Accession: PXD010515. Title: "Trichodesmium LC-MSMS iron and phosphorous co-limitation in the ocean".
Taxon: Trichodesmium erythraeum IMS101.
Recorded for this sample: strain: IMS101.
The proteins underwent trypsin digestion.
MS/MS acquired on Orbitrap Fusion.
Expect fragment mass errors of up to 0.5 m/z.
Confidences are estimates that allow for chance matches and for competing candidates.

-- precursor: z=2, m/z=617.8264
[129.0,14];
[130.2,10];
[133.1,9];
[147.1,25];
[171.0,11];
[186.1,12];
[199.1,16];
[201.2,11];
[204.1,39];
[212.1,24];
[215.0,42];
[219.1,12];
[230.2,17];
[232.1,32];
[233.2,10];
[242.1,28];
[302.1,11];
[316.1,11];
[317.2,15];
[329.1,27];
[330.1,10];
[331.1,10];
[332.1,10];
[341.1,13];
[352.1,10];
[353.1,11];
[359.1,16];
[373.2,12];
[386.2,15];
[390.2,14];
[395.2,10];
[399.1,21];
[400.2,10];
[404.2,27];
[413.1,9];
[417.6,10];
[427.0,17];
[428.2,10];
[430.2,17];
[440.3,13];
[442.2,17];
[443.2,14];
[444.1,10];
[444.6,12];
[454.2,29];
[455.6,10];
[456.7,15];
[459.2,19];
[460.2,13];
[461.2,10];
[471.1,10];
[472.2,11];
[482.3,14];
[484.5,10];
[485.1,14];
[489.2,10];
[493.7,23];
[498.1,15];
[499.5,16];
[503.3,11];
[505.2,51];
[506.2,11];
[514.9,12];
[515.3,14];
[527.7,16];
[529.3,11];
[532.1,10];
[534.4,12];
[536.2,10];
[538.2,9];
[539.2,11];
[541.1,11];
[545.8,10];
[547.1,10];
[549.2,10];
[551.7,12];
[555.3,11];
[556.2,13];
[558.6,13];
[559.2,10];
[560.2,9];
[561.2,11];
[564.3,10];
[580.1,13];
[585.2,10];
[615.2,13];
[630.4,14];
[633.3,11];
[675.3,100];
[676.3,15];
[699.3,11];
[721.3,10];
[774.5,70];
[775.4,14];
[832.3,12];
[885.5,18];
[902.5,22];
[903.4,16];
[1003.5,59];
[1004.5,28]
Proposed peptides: {"AC(cam)TQVGITSLGK": "99%"}
Modified residues: carbamidomethylation on C2; Share of listed intensity explained: 35%; Cleavages seen: 9 of 11; From protein: Bifunctional protein FolD (folD, Q10X46); Taxon: Trichodesmium erythraeum
Fragment ions: 147.1 is y1; 186.1 is y2-H2O; 204.1 is y2; 232.1 is b2; 317.2 is y3; 404.2 is y4; 461.2 is b4; 505.2 is y5; 506.2 is y5 M+1; 560.2 is b5; 675.3 is y7; 676.3 is y7 M+1; 774.5 is y8; 775.4 is y8 M+1; 885.5 is y9-NH3; 902.5 is y9; 903.4 is y9 M+1; 1003.5 is y10; 1004.5 is y10 M+1